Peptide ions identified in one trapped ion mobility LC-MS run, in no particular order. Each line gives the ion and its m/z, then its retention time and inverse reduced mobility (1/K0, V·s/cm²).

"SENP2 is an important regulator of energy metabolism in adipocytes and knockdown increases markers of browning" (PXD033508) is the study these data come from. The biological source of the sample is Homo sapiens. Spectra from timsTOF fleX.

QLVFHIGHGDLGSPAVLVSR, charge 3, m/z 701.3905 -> 1/K0 0.898, RT 45.1 min
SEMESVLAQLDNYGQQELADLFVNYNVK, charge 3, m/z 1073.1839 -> 1/K0 1.078, RT 80.7 min
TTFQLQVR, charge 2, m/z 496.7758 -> 1/K0 0.814, RT 25.6 min
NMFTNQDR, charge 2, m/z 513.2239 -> 1/K0 0.818, RT 8.4 min
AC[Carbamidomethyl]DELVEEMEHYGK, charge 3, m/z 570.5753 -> 1/K0 0.821, RT 40.2 min
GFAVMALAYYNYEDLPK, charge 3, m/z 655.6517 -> 1/K0 0.888, RT 76.3 min
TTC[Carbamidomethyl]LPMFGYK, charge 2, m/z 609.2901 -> 1/K0 0.864, RT 41.9 min
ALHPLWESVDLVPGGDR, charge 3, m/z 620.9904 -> 1/K0 0.791, RT 53.9 min
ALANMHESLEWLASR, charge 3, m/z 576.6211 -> 1/K0 0.773, RT 51.6 min
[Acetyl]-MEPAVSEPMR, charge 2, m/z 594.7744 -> 1/K0 0.918, RT 28.2 min
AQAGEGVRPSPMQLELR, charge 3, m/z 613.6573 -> 1/K0 0.816, RT 27.9 min
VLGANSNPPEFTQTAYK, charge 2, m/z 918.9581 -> 1/K0 1.083, RT 27.9 min
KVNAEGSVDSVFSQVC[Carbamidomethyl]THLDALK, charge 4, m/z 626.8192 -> 1/K0 0.856, RT 58.7 min
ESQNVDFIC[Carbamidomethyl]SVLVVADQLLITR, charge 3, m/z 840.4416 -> 1/K0 1.023, RT 81.5 min
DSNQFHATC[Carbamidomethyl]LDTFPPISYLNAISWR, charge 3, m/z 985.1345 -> 1/K0 1.004, RT 79.3 min
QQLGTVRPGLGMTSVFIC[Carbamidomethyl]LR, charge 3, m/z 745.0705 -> 1/K0 0.907, RT 59.2 min
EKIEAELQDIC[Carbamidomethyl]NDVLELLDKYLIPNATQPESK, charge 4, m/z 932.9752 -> 1/K0 0.932, RT 81.0 min
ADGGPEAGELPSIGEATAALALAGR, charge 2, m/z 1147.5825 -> 1/K0 1.237, RT 73.2 min
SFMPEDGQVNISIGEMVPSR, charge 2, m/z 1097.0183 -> 1/K0 1.189, RT 56.8 min
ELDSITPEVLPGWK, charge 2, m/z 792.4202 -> 1/K0 1.012, RT 54.6 min
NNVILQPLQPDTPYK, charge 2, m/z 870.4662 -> 1/K0 1.060, RT 37.8 min
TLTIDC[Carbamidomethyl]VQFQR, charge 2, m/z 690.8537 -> 1/K0 0.951, RT 36.1 min
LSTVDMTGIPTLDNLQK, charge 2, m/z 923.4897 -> 1/K0 1.090, RT 52.4 min
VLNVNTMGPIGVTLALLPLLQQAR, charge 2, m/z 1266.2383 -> 1/K0 1.327, RT 81.0 min
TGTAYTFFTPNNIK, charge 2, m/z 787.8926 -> 1/K0 1.001, RT 44.0 min
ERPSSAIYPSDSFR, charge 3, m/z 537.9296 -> 1/K0 0.770, RT 18.5 min
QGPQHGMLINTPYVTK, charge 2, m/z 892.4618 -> 1/K0 1.090, RT 25.7 min
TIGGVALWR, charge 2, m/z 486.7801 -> 1/K0 0.816, RT 39.6 min